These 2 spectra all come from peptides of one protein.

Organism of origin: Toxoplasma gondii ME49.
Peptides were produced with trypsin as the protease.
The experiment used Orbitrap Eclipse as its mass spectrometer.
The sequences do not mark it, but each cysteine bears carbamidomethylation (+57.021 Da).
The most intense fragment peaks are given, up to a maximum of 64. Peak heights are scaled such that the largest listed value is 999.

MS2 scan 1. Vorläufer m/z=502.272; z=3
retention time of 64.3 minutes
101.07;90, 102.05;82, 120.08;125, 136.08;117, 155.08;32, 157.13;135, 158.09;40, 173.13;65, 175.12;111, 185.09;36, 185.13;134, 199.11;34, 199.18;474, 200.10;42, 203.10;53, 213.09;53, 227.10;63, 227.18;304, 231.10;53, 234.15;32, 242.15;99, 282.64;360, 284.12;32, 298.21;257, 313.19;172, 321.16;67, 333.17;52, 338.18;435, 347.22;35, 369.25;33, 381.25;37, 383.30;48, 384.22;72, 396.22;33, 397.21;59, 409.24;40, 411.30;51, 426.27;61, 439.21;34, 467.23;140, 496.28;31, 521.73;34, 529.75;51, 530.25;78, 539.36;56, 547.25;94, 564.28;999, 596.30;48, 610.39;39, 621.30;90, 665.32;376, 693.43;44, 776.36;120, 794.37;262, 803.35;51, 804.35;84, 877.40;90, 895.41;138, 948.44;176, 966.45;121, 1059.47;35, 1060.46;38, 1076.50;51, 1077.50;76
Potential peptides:
1. LLALQATETPEYR [99%]
Annotation:
y1 175.12
y2 338.18
y3 467.23
y4 564.28
y4++ 282.64
y5 665.32
y5++ 333.17
y6 794.37
y7 895.41
y8 966.45
b2 227.18
b3 298.21
b4 411.30
b5 539.36
b6 610.39
y1-NH3 158.09
y2-NH3 321.16
y4-NH3 547.25
y6-H2O 776.36
y7-H2O 877.40
y7-H2O++ 439.21
y8-H2O 948.44
y9-H2O 1076.50
b7-H2O 693.43
a2 199.18
a4 383.30
int(LA-CO) 157.13
int(LA) 185.13
int(TP) 199.11
int(QA) 200.10
int(TE-CO) 203.10
int(TE-H2O) 213.09
int(PE) 227.10
int(TE) 231.10
int(LQ) 242.15
int(ALQ) 313.19
int(ALQA) 384.22
int(LALQ) 426.27
imm Q 101.07
imm E 102.05
imm Y 136.08

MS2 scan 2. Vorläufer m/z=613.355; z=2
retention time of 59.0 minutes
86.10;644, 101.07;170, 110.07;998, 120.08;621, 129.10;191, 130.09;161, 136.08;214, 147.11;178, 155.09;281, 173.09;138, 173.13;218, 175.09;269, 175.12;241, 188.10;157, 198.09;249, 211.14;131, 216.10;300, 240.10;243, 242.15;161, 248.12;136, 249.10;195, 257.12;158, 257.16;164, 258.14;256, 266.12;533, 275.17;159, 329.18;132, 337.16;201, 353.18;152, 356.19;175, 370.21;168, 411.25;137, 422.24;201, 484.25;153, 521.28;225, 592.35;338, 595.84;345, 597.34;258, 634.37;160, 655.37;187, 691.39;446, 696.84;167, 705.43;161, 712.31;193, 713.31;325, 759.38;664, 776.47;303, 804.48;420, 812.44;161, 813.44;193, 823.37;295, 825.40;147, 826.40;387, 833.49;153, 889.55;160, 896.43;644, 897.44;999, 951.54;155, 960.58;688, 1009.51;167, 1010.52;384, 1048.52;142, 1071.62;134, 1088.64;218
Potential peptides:
1. HQALAIGLFQK [99%]
Annotation:
y1 147.11
y2 275.17
y3 422.24
y5 592.35
y6 705.43
y7 776.47
y8 889.55
y9 960.58
y10 1088.64
b2 266.12
b3 337.16
b5 521.28
b6 634.37
b7 691.39
b8 804.48
b9 951.54
y1-H2O 129.10
y1-NH3 130.09
y2-H2O 257.16
y2-NH3 258.14
y10-NH3 1071.62
b2-H2O 248.12
b2-NH3 249.10
int(AIG) 242.15
imm L/I 86.10
imm Q 101.07
imm H 110.07
imm F 120.08

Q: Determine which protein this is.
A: Rhoptry protein ROP7 (ROP7, A0A125YN32).

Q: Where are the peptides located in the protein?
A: HQALAIGLFQK (303-313), LLALQATETPEYR (532-544).

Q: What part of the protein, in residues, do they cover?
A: The peptides include 24 of the 575 residues of the protein (4%).